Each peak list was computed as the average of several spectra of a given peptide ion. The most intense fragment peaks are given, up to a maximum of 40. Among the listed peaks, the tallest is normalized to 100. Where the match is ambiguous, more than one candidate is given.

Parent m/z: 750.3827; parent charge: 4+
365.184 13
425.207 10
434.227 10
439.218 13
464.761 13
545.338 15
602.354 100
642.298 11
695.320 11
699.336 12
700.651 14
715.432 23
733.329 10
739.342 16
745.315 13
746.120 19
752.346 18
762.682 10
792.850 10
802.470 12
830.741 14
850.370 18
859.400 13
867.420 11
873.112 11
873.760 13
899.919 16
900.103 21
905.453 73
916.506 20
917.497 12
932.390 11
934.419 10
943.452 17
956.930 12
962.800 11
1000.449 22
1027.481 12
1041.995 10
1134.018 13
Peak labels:
y5 545.34
y6 602.35
y7 715.43
y8 802.47
y9 916.51
y18+++ 642.30
y24+++ 873.11
y25+++ 905.45
y26+++ 943.45
b19++ 1042.00
b4-NH3 365.18
b9-H2O++ 464.76
b21-NH3++ 1134.02
p-NH3++++ 746.12
y9 isotope 917.50
Possible identities:
1) LGNPITNHVQSAEQHNQDVNSLGLVSAR	0.90
Elemental formula: C125H204N42O44
Cleavages seen: 9 of 27
Order not shown by the fragments: L1-G2, I5-Q10, S11-V19, L24-R28

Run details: Organism of origin: Zea mays. Fragmentation by CID.